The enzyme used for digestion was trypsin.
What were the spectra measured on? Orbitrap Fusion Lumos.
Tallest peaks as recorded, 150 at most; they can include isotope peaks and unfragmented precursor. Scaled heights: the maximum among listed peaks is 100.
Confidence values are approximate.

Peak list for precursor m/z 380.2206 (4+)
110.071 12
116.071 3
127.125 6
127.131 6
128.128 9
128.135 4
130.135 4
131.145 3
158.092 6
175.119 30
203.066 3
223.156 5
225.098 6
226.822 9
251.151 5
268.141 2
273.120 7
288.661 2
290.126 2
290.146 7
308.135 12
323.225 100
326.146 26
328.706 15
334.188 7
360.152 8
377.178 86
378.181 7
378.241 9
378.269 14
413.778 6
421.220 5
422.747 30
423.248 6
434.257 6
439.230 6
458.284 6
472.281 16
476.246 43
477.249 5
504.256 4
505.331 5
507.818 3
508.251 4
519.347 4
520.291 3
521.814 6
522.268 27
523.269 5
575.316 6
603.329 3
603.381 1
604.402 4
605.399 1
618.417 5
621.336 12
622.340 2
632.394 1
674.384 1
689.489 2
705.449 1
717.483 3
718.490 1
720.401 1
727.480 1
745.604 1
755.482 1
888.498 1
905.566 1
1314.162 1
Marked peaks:
y1 +R: 175.119
y2 +D: 290.146
y3 +S: 377.178
y4 +V: 476.246
y5 +V: 575.316
y6 +V: 674.384
b5++: 422.747
b6++ +V: 472.281
b7++ +V: 521.814
y1-NH3: 158.092
y2-NH3: 273.120
y3-NH3: 360.152
a1: 378.269
internal-SD: 203.066
internal-HI-CO: 223.156
internal-SH: 225.098
internal-HI: 251.151
internal-SHIT: 439.230
Imm-H: 110.071
reporter ion: 127.125
reporter ion: 127.131
reporter ion: 128.128
reporter ion: 128.135
reporter ion: 130.135
reporter ion: 131.145
y3 isotope: 378.181
b5++ isotope: 423.248
y4 isotope: 477.249
Sequence: (+304.21)-TSHITVVVSDR
Est. probability: 99%
PTMs: a TMTpro tag on the N-terminus | Molecular formula: C59[13C]7H113N17[15N]2O21 | Calculated mass: 1516.8534 Da | Share of listed intensity explained: 54% | Neutral mass: 1516.853 Da